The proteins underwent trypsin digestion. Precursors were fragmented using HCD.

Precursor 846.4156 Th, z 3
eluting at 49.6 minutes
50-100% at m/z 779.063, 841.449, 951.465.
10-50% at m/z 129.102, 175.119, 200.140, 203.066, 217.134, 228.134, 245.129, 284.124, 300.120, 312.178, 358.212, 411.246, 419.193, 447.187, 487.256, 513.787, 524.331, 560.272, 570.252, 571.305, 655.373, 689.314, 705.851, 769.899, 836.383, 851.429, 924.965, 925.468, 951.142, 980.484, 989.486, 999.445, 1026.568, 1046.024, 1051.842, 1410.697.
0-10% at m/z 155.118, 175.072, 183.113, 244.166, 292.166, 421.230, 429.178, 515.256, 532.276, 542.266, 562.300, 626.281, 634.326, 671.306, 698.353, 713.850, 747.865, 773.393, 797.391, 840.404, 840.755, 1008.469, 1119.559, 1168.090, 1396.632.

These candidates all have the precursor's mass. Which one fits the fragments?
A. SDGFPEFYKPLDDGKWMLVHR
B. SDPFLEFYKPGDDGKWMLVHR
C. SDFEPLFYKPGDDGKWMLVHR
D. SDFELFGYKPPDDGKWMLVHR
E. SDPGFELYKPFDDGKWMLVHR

Answer: B

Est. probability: 0.99
Peaks accounted for: 175.072 = a2, 175.119 = y1, 203.066 = b2, 217.134 = int. PF-CO, 245.129 = int. PF, 292.166 = int. YK, 300.120 = b3, 312.178 = y2, 358.212 = int. PFL, 411.246 = y3, 419.193 = a4, 421.230 = y6^2, 429.178 = b4-H2O, 447.187 = b4, 487.256 = int. PFLE, 513.787 = y8^2, 524.331 = y4, 532.276 = a5, 542.266 = b5-H2O, 560.272 = b5, 562.300 = y9-H2O^2, 570.252 = int. PGDDGK, 571.305 = y9^2, 634.326 = int. PFLEF, 655.373 = y5, 671.306 = b6-H2O, 689.314 = b6, 705.851 = y12^2, 769.899 = y13^2, 779.063 = y19^3, 797.391 = int. PFLEFY, 836.383 = b7, 840.404 = p-H2O^3, 841.449 = y6, 851.429 = y14^2, 924.965 = y15^2, 925.468 = y15^2 isotope, 980.484 = y16-H2O^2, 989.486 = y16^2, 999.445 = b8, 1026.568 = y8, 1046.024 = y17^2, 1119.559 = y18^2, 1168.090 = y19^2, 1396.632 = b12, 1410.697 = y12